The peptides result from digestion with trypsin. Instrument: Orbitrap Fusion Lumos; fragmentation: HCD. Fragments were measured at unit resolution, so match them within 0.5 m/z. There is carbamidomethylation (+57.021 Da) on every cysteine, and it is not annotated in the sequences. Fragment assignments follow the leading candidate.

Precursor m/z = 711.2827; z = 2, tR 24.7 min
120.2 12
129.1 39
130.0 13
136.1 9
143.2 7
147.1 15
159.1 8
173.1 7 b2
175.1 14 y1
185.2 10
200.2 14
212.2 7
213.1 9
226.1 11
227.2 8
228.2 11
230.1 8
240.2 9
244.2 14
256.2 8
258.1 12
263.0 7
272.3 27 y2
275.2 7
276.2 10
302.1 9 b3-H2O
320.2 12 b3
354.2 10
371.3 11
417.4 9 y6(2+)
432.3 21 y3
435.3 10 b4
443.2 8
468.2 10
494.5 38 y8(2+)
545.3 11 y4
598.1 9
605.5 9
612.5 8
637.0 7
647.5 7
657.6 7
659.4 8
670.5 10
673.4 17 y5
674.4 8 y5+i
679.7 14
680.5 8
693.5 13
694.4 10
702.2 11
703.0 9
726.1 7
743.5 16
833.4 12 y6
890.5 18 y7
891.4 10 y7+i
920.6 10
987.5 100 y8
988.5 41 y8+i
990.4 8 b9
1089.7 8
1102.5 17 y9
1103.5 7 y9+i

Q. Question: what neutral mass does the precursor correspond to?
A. From (m/z − 1.00728) × 2 we get 1420.551 Da.

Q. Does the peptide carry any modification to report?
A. Yes, report oxidation on M3.

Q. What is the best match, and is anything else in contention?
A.
* DGM[Oxidation]DPGCQLCPR (secure)

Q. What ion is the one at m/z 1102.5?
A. m/z 1102.5 is labelled y9, which refers to the last 9 residues (DPGCQLCPR), charge 1+.

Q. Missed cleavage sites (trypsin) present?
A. There are none.